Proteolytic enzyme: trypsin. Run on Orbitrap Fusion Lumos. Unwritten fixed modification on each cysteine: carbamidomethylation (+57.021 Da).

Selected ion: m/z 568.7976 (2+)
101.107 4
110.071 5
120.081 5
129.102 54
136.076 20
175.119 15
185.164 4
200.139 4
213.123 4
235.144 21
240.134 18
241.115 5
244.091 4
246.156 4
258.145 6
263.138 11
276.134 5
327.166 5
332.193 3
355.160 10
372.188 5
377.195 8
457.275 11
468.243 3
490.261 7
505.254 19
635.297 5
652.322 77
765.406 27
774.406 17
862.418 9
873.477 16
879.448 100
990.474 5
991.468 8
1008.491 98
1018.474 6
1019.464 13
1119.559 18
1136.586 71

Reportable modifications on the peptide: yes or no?
Modifications to report: none.

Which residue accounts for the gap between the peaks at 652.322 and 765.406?
Observed 113.084, residue mass 113.084, matched to leucine or isoleucine (L/I).

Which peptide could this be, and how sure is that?
KENIFQMAR, probability 99%

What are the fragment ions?
175.119 = y1 | 246.156 = y2 | 377.195 = y3 | 505.254 = y4 | 652.322 = y5 | 765.406 = y6 | 879.448 = y7 | 1008.491 = y8 | 258.145 = b2 | 372.188 = b3 | 635.297 = y5-17 | 862.418 = y7-17 | 990.474 = y8-18 | 991.468 = y8-17 | 240.134 = b2-18 | 241.115 = b2-17 | 355.160 = b3-17 | 468.243 = b4-17 | 101.107 = a1 | 1136.586 = p | 244.091 = internal EN | 276.134 = internal FQ | 120.081 = immonium F